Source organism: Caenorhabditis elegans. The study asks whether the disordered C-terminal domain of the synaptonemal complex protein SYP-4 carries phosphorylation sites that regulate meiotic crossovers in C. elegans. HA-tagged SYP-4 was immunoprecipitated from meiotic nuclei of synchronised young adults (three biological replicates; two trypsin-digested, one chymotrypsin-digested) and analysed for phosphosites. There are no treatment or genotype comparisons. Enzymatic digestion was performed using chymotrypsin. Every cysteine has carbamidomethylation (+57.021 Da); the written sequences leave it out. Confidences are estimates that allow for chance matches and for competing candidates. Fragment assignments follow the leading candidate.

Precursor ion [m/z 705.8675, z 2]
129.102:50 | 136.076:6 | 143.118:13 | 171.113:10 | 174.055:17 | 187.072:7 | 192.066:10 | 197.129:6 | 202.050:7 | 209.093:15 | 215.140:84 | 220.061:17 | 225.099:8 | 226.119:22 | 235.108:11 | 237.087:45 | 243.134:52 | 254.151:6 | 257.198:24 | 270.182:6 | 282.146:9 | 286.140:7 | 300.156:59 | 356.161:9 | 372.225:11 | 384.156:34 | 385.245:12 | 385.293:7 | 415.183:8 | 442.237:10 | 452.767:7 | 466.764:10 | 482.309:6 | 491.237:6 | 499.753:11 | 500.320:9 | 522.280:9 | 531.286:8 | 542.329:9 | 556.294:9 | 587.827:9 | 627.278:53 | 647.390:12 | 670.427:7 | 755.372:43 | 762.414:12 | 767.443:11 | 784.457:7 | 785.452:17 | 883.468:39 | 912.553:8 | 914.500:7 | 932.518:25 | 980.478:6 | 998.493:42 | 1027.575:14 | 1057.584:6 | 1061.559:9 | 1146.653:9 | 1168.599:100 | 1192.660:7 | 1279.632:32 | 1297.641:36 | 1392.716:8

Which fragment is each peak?
237.09 y1
384.16 y2
627.28 y4
755.37 y5
883.47 y6
442.24 y6²⁺
998.49 y7
499.75 y7²⁺
556.29 y8²⁺
1168.60 y9
1297.64 y10
243.13 b2
300.16 b3
784.46 b7
912.55 b8
1027.58 b9
587.83 b10²⁺
980.48 y7-H2O
491.24 y7-NH3²⁺
1279.63 y10-H2O
282.15 b3-H2O
215.14 a2
143.12 int. GL-CO
171.11 int. GL
187.07 int. EG
257.20 int. KK
286.14 int. GLD
372.23 int. DKK
385.29 int. KKK
415.18 int. EGLD
500.32 int. DKKK

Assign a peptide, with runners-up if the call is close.
LEGLDKKKDFW[+31.9898] (prob. 90%)

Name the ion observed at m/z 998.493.
That's y7 at m/z 998.493, in other words the last 7 residues (DKKKDFW), charge 1+.